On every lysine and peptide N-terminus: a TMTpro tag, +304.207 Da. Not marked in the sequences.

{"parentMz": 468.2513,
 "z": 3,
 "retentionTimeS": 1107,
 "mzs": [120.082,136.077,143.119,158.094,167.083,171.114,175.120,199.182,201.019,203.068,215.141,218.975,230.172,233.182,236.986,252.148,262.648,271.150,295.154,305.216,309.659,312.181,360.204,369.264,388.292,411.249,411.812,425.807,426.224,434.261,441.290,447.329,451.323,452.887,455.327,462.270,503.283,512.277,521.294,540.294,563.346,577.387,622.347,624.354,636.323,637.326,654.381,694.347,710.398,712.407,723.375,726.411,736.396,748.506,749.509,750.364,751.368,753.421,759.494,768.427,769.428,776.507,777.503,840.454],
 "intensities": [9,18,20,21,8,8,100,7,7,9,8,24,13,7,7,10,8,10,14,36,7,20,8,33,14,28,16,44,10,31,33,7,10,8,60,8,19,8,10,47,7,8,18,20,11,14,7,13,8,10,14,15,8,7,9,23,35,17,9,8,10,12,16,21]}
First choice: ESDGGLEVHR, probability 99%
Modifications: only the fixed ones | Chemical formula: C52[13C]7H96N16[15N]2O21 | Calculated mass: 1401.7173 Da | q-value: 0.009 | Protein: BTB/POZ domain-containing protein KCTD3 (Kctd3, Q8BFX3) | Species: Mus musculus | Precursor neutral mass: 1401.732 Da
Fragment assignments:
158.094 y1-17
175.120 y1
295.154 y2-17
305.216 whole tag
312.181 y2
411.249 y3
434.261 b1
503.283 b2-18
521.294 b2
540.294 y4
636.323 b3
710.398 y6
750.364 b5

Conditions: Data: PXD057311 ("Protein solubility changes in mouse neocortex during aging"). The origin of the sample is Mus musculus. Conditions of this sample: run type: fraction series; material: neocortex; fraction: basic pH fraction 20. The proteins were cleaved with trypsin. MS/MS on Orbitrap Exploris 480, fragmentation by HCD.